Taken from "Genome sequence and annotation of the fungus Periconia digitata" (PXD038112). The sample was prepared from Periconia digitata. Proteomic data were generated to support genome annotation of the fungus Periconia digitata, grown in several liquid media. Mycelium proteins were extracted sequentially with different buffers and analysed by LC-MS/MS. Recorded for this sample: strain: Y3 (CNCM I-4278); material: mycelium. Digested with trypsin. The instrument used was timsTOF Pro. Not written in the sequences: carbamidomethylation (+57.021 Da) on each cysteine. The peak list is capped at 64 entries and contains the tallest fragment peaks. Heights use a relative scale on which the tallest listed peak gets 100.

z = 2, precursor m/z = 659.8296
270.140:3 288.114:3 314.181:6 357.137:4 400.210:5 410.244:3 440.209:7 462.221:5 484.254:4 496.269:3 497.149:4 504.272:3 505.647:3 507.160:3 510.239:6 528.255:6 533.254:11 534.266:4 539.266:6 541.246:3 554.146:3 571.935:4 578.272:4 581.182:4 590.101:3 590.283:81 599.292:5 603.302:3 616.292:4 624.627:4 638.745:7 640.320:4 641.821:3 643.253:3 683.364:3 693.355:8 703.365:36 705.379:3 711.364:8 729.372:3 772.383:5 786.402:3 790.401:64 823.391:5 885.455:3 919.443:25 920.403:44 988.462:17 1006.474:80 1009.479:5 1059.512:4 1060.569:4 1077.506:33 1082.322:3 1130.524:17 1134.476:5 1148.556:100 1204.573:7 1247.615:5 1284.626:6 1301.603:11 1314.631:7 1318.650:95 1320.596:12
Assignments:
  462.22 y4
  590.28 y6 +GA
  703.37 y7 +L
  790.40 y8 +S
  919.44 y9 +E
  1006.47 y10 +S
  1077.51 y11 +A
  539.27 y11++
  1148.56 y12 +A
  1247.62 y13 +V
  400.21 b5
  616.29 b7 +ES
  729.37 b8 +L
  786.40 b9 +G
  772.38 y8-H2O
  988.46 y10-H2O
  1059.51 y11-H2O
  1130.52 y12-H2O
  711.36 b8-H2O
  1318.65 precursor
Proposed peptides: {"AVAASESLGAETGR": "99%"}
Mods: none
Calculated monoisotopic mass: 1317.6525 Da
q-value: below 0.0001
Taxon: Periconia digitata
Stretches of unproven order: E11-R14